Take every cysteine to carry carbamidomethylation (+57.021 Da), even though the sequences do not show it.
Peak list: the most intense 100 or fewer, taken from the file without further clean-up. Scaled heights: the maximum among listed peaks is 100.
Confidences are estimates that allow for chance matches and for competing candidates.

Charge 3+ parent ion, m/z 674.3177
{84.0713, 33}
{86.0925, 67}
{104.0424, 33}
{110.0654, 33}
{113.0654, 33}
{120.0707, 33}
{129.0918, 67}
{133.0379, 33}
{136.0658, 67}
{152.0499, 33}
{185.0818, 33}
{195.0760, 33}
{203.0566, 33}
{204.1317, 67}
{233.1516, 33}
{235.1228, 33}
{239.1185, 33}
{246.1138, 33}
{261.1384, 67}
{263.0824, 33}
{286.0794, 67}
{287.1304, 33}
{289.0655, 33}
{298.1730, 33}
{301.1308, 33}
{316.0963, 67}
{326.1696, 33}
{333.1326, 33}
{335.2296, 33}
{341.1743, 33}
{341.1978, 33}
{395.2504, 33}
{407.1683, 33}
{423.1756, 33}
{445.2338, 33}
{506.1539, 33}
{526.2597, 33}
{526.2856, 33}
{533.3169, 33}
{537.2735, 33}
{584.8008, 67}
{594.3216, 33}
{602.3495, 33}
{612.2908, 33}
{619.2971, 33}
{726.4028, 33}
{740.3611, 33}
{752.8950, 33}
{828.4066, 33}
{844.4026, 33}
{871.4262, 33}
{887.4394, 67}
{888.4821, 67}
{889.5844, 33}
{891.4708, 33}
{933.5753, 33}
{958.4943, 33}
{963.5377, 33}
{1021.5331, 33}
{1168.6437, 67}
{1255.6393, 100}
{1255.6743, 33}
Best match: DSMGDFLSPIAFDFHHGK [probable, 90%]
Modifications: none; Chemical formula: C92H129N23O27S; Mass error: +8.1 ppm; Explained intensity: 19%; Bond coverage: 7 of 17; Neutral mass: 2019.931 Da; Order not shown by the fragments: D1-M3, G4-D5, F6-L7, P9-F12, D13-H15, G17-K18
Peak annotations:
  204.1317 y2+
  316.0963 b3-H2O+
  341.1978 y3+
  506.1539 b5+
  584.8008 y10++
  619.2971 y11-H2O++
  740.3611 y6+
  844.4026 y15++
  1255.6393 y11+

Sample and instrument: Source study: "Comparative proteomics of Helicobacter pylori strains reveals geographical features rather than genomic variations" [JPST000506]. The proteins had been digested by trypsin.